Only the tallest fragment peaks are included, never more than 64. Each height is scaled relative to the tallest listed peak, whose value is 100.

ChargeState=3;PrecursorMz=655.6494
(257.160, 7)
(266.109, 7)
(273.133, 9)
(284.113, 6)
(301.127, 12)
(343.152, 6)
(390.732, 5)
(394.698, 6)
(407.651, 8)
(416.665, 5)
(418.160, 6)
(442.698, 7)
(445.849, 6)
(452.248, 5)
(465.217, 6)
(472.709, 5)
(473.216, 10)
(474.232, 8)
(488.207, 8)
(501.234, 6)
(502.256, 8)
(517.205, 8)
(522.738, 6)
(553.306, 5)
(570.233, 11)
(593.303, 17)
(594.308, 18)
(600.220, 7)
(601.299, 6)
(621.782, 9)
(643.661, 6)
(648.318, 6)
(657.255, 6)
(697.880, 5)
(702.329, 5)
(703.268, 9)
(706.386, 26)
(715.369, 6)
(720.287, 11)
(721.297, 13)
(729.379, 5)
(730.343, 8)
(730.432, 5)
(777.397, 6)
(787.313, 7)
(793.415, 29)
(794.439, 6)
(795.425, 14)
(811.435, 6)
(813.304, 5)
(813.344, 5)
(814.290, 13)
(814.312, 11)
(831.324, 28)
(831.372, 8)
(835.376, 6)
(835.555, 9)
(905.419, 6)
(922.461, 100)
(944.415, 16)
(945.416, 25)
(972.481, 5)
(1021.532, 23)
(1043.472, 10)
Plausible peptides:
1) NWDTADQLVESINGFQK: almost certain
Chemical formula: C86H129N23O30
Calculated mass: 1963.9276 Da
Error: -0.6 ppm
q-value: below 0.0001
Precursor neutral mass: 1963.926 Da
Fragment ions:
(257.160, 7) = y2-H2O
(266.109, 7) = unassigned
(273.133, 9) = a2
(284.113, 6) = unassigned
(301.127, 12) = b2
(343.152, 6) = unassigned
(390.732, 5) = unassigned
(394.698, 6) = unassigned
(407.651, 8) = unassigned
(416.665, 5) = unassigned
(418.160, 6) = unassigned
(442.698, 7) = unassigned
(445.849, 6) = unassigned
(452.248, 5) = unassigned
(465.217, 6) = unassigned
(472.709, 5) = unassigned
(473.216, 10) = unassigned
(474.232, 8) = unassigned
(488.207, 8) = unassigned
(501.234, 6) = unassigned
(502.256, 8) = y9-H2O(2+)
(517.205, 8) = b4
(522.738, 6) = unassigned
(553.306, 5) = unassigned
(570.233, 11) = b5-H2O
(593.303, 17) = y5
(594.308, 18) = unassigned
(600.220, 7) = unassigned
(601.299, 6) = unassigned
(621.782, 9) = unassigned
(643.661, 6) = unassigned
(648.318, 6) = unassigned
(657.255, 6) = unassigned
(697.880, 5) = unassigned
(702.329, 5) = unassigned
(703.268, 9) = b6
(706.386, 26) = y6
(715.369, 6) = unassigned
(720.287, 11) = unassigned
(721.297, 13) = unassigned
(729.379, 5) = unassigned
(730.343, 8) = unassigned
(730.432, 5) = unassigned
(777.397, 6) = unassigned
(787.313, 7) = unassigned
(793.415, 29) = y7
(794.439, 6) = unassigned
(795.425, 14) = unassigned
(811.435, 6) = unassigned
(813.304, 5) = b7-H2O
(813.344, 5) = unassigned
(814.290, 13) = b7-NH3
(814.312, 11) = unassigned
(831.324, 28) = b7
(831.372, 8) = unassigned
(835.376, 6) = unassigned
(835.555, 9) = unassigned
(905.419, 6) = unassigned
(922.461, 100) = y8
(944.415, 16) = b8
(945.416, 25) = unassigned
(972.481, 5) = unassigned
(1021.532, 23) = y9
(1043.472, 10) = b9

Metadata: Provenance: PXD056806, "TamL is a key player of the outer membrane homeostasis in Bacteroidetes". Sampled organism(s): Flavobacterium johnsoniae. Sample details: medium: CYE medium. Digest: trypsin. Note that the instrument was timsTOF Pro.